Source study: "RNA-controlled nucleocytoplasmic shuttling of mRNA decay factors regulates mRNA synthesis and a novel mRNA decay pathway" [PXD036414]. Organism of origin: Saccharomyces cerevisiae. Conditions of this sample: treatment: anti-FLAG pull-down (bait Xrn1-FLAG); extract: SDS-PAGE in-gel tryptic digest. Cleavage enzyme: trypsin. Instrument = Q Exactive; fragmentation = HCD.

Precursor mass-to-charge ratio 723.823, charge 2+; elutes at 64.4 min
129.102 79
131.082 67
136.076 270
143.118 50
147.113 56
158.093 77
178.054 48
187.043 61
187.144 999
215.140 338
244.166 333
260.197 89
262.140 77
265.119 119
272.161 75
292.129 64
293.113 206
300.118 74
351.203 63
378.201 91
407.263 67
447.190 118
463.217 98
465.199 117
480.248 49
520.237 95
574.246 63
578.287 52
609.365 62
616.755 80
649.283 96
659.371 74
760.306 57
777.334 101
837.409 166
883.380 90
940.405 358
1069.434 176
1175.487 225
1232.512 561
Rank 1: TIYEYQE[Carbamidomethyl]SNDK [toss-up] / TIYEYQESND[Carbamidomethyl]K [long shot]
Assigned peaks, assuming the first: y1-H2O at 129.102, immonium Y at 136.076, y1 at 147.113, a2 at 187.144, b2 at 215.140, y2 at 262.140, internal YE-CO at 265.119, internal YQ at 292.129, internal YE at 293.113, b3 at 378.201, y4 at 463.217, y9^2 at 616.755, y5 at 649.283, y6-NH3 at 760.306, y6 at 777.334, y7 at 940.405, y8 at 1069.434, y9 at 1232.512